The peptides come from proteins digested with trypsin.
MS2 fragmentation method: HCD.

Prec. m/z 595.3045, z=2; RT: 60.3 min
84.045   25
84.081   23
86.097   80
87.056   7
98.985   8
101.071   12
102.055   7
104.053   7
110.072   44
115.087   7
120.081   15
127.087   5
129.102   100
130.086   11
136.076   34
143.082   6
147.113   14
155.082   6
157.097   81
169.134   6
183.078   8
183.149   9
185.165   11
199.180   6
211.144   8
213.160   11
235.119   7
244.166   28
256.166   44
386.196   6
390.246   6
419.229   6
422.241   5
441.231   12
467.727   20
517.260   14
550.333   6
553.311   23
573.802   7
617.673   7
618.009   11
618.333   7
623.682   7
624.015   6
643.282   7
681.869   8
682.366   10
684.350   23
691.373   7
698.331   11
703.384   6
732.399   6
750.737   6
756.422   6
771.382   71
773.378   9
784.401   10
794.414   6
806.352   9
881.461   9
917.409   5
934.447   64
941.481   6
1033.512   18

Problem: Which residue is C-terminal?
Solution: That is lysine (K).

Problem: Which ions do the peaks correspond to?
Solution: 84.081: immonium K-NH3, 86.097: immonium L/I, 104.053: immonium M, 129.102: a1, 130.086: y1-NH3, 136.076: immonium Y, 147.113: y1, 157.097: b1, 256.166: b2, 386.196: y6++, 390.246: y3, 419.229: b3, 467.727: y7++, 517.260: y8++, 553.311: y4, 684.350: y5, 771.382: y6, 934.447: y7, 1033.512: y8

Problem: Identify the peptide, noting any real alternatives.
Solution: [+43.0058]-IVYSMYSRK
Match probability: 99%

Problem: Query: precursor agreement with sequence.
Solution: Theoretical m/z 595.3053; mass error -1.4 ppm.

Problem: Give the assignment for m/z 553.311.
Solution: Peak m/z 553.311 -> y4: the last 4 residues (YSRK), charge 1+.

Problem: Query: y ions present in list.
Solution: y1, y3, y4, y5, y6, y7 and y8.